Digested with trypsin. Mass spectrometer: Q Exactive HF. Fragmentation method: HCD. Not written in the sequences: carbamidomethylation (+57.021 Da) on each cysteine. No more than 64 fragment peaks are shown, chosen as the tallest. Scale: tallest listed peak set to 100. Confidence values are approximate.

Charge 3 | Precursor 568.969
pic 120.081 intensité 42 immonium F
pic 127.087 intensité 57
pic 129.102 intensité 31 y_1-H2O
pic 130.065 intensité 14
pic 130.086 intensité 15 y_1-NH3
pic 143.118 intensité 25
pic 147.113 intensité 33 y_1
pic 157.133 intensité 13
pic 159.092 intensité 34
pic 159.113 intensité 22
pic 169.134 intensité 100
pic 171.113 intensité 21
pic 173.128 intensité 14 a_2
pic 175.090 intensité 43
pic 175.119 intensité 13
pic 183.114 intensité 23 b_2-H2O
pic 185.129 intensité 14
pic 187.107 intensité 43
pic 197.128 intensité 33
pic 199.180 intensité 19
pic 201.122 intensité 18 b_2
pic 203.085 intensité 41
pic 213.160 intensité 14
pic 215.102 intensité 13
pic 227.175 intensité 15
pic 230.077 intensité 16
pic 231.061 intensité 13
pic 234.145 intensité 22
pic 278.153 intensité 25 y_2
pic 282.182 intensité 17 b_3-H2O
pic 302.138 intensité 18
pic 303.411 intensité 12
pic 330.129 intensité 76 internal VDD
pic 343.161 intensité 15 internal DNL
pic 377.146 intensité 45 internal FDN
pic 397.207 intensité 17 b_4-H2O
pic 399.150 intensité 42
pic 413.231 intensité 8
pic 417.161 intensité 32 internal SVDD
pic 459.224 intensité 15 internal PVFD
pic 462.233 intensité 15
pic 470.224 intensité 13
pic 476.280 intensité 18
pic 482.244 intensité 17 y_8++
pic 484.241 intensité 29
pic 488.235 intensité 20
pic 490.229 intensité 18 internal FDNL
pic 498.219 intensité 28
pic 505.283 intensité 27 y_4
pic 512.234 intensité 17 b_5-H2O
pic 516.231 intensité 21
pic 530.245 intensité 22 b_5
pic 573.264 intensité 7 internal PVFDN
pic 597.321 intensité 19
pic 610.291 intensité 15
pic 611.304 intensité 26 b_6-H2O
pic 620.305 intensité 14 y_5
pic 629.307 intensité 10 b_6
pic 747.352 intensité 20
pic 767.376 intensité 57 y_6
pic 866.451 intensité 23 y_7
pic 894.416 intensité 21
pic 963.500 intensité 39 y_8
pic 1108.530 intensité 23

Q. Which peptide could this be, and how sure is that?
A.
#1 ISVDDVLPVFDNLMK, probability 99%

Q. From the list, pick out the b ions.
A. b2, b5 and b6.

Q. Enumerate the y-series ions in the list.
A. y1, y2, y4, y5, y6, y7 and y8.